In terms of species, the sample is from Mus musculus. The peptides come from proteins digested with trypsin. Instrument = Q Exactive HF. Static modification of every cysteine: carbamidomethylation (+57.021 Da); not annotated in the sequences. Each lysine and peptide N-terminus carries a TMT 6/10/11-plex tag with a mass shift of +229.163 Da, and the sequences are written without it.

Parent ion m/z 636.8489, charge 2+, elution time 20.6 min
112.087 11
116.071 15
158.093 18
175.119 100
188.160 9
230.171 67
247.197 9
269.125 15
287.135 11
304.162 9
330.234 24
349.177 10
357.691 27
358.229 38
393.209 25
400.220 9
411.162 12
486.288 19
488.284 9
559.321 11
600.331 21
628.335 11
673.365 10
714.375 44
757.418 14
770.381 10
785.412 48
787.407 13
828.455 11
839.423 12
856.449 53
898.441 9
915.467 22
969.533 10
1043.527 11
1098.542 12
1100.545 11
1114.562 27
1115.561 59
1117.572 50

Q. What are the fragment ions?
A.
112.087 → imm R-NH3
158.093 → y_1-NH3+
175.119 → y_1+
230.171 → whole tag
287.135 → y_2-NH3+
304.162 → y_2+
330.234 → a_1+
358.229 → b_1+
400.220 → y_3-NH3+
486.288 → b_2+
488.284 → y_4+
559.321 → y_5+
600.331 → b_3+
628.335 → p-NH3++
673.365 → y_6+
714.375 → b_4+
757.418 → a_5+
770.381 → y_7-NH3+
785.412 → b_5+
787.407 → y_7+
828.455 → a_6+
839.423 → b_6-NH3+
856.449 → b_6+
898.441 → y_8-NH3+
915.467 → y_8+
969.533 → b_7+

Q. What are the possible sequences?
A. QQNNAALER, confident, 99%

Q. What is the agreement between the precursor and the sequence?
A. The theoretical value, m/z 636.8465, yields a relative error of +3.7 ppm.

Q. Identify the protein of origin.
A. Chloride intracellular channel protein 5 (Clic5, Q8BXK9), residues 131 to 139.